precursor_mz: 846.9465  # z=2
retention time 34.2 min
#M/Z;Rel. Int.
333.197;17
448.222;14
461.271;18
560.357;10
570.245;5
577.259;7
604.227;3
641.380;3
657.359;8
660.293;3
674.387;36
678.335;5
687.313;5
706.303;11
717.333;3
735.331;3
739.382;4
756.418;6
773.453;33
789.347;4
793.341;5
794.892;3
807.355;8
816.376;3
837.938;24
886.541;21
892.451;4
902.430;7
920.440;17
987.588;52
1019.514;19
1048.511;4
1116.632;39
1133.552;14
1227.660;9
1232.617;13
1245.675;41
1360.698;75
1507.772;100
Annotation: 461.271 [y4], 674.387 [y6], 773.453 [y7], 886.541 [y8], 987.588 [y9], 1116.632 [y10], 1245.675 [y11], 1360.698 [y12], 1507.772 [y13], 333.197 [b3], 448.222 [b4], 577.259 [b5], 706.303 [b6], 807.355 [b7], 920.440 [b8], 1019.514 [b9], 1133.552 [b10], 1232.617 [b11], 657.359 [y6-17], 1227.660 [y11-18], 789.347 [b7-18], 902.430 [b8-18], 892.451 [a8], 837.938 [precursor-18^2]
Interpretation: GKFDEETLVNVNSIK
Reliability: very high
Modified residues: none; Calculated monoisotopic mass: 1691.8730 Da; Precursor mass error: +3.2 ppm; Neutral mass: 1691.878 Da

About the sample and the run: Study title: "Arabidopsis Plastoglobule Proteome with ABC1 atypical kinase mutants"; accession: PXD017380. Organism of origin: Arabidopsis thaliana. Recorded for this sample: strain: Col-0; time: 2.5 weeks growth; medium: soil, 16 hour photoperiod. Proteolysis was carried out with trypsin. The experiment used Q Exactive as its mass spectrometer.